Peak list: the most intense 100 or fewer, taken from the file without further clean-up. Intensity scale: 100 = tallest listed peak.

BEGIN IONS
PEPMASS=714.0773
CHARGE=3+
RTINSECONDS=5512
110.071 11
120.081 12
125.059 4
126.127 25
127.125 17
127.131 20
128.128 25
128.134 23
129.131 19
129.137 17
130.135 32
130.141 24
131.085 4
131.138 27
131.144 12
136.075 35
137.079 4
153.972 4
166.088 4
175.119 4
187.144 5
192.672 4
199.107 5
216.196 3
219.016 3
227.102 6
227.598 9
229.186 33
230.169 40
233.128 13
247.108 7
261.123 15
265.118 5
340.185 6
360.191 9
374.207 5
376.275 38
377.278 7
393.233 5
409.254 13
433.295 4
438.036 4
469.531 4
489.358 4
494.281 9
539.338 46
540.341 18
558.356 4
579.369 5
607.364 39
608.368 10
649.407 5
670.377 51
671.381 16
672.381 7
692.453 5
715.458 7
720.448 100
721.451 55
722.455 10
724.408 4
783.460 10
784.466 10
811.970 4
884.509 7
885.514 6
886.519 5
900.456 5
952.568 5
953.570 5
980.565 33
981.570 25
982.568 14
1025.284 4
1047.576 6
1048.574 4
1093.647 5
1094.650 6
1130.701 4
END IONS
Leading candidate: (+229.16)-YTLLPYLYTLMYK(+229.16), 0.99
PTMs: a TMT 6/10/11-plex tag on the N-terminus and a TMT 6/10/11-plex tag on K13 | Explained intensity: 83% | Bond coverage: 11 of 12 | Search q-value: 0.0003 | Precursor neutral mass: 2139.210 Da | Stretches of unproven order: P5-Y6
Peak identities:
m/z 126.127: reporter
m/z 127.125: reporter
m/z 127.131: reporter
m/z 128.128: reporter
m/z 128.134: reporter
m/z 129.131: reporter
m/z 129.137: reporter
m/z 130.135: reporter
m/z 130.141: reporter
m/z 131.138: reporter
m/z 131.144: reporter
m/z 136.075: imm. Y
m/z 137.079: imm. Y isotope
m/z 230.169: cleaved tag
m/z 233.128: internal PY-CO
m/z 247.108: internal YT-H2O
m/z 261.123: internal PY
m/z 265.118: internal YT
m/z 374.207: internal LPY
m/z 376.275: y1
m/z 377.278: y1 isotope
m/z 393.233: b1
m/z 494.281: b2
m/z 539.338: y2
m/z 540.341: y2 isotope
m/z 579.369: a3
m/z 607.364: b3
m/z 608.368: b3 isotope
m/z 670.377: y3
m/z 671.381: y3 isotope
m/z 672.381: y3 2nd isotope
m/z 692.453: a4
m/z 720.448: b4
m/z 721.451: b4 isotope
m/z 722.455: b4 2nd isotope
m/z 783.460: y4
m/z 784.466: y4 isotope
m/z 884.509: y5
m/z 885.514: y5 isotope
m/z 886.519: y5 2nd isotope
m/z 952.568: a6
m/z 953.570: a6 isotope
m/z 980.565: b6
m/z 981.570: b6 isotope
m/z 982.568: b6 2nd isotope
m/z 1047.576: y6
m/z 1048.574: y6 isotope
m/z 1093.647: b7
m/z 1094.650: b7 isotope

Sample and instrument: The sample is from Mus musculus. Sample details: strain: C57BL/6N; sex: male and female mixed in TMT set. Peptides were produced with trypsin as the protease. Acquisition: HCD on Orbitrap Exploris 240.